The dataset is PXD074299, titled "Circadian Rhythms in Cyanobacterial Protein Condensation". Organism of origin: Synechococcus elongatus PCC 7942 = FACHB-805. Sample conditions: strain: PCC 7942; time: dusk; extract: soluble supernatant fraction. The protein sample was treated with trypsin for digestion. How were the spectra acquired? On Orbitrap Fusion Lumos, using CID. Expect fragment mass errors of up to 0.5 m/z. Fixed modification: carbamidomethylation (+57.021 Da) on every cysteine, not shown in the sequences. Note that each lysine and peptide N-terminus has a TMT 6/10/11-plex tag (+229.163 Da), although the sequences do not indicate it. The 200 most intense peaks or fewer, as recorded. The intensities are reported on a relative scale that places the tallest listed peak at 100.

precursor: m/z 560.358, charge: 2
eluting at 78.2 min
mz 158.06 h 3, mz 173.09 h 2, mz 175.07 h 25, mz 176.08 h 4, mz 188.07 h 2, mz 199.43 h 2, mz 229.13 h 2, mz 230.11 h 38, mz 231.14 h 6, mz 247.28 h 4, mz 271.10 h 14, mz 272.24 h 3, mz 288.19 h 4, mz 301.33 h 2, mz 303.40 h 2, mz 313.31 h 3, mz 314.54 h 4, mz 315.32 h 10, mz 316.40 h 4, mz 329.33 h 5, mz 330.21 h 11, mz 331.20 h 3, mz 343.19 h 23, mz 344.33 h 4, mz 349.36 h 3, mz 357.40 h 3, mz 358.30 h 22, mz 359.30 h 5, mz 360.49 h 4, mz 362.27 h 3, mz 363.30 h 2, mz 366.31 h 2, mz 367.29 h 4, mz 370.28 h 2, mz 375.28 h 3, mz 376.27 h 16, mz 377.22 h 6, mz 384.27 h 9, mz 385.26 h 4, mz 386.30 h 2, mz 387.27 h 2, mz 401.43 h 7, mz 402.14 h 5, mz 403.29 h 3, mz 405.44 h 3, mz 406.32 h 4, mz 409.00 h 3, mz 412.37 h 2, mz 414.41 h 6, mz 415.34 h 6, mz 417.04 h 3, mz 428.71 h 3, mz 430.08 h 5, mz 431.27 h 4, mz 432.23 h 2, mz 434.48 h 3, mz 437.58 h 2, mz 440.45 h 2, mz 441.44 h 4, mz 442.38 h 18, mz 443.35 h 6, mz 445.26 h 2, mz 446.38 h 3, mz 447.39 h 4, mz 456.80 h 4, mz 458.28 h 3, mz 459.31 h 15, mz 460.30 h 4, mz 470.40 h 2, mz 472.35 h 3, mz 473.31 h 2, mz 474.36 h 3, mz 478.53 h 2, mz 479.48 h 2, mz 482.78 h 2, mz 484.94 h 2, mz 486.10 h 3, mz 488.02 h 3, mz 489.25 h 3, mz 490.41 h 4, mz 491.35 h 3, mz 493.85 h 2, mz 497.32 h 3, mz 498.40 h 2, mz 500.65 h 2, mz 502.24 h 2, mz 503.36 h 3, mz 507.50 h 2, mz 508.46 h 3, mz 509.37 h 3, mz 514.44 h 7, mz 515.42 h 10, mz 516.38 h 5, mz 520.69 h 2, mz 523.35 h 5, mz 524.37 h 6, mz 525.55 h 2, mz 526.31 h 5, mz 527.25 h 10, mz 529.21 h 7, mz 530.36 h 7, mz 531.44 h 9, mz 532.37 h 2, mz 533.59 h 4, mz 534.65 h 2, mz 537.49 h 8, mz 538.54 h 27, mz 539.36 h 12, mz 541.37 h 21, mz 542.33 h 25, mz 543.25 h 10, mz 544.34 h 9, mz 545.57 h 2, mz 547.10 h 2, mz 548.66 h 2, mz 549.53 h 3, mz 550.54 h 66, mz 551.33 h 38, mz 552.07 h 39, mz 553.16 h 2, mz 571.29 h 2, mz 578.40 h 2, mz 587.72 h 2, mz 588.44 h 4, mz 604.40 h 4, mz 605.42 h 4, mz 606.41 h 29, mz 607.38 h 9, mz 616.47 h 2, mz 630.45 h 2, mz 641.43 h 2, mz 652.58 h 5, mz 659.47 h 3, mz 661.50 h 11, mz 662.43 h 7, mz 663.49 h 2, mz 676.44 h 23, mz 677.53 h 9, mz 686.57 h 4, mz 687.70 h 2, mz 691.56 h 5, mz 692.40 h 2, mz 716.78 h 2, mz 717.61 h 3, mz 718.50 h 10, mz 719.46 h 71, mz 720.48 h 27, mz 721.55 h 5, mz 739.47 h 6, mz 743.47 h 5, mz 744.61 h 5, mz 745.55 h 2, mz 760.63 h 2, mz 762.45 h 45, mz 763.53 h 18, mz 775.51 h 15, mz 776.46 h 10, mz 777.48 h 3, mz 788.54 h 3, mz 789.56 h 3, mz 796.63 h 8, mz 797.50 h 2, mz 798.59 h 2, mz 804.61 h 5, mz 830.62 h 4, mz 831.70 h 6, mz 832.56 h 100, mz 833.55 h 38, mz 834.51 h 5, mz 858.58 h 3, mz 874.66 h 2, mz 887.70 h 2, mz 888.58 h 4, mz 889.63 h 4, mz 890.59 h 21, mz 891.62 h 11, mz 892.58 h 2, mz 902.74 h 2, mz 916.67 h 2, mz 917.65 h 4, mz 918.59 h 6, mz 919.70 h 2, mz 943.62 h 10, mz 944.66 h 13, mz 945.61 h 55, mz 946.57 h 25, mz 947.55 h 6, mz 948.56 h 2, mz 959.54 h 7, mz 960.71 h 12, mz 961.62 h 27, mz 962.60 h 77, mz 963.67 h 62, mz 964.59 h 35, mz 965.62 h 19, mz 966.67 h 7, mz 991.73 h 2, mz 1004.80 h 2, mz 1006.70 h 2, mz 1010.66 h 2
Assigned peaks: y_1 +R (175.07) | y_2 +L (288.19) | y_4 +LL (514.44) | y_5 +F (661.50) | y_6 +T (762.45) | b_1 +Q (358.30) | b_2 +T (459.31) | b_3 +F (606.41) | b_4 +L (719.46) | b_5 +L (832.56) | b_6 +L (945.61) | y_3-NH3 (384.27) | b_2-NH3 (442.38) | b_3-H2O (588.44) | a_1 (330.21) | a_3 (578.40) | b_1 isotope (359.30) | b_2-NH3 isotope (443.35) | b_2 isotope (460.30) | b_3 isotope (607.38) | b_4 isotope (720.48) | y_6 isotope (763.53) | b_5 isotope (833.55) | b_6 isotope (946.57)
Assignment: QTFLLLR
Match probability: 99%
Theoretical neutral mass: 1118.7015 Da; Cleavages seen: 6 of 6; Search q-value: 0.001; From protein: Group3 RNA polymerase sigma factor SigF (Synpcc7942_1510, Q31N29); Protein positions: 12-18; Protein's organism: Synechococcus elongatus; Observed mass: 1118.701 Da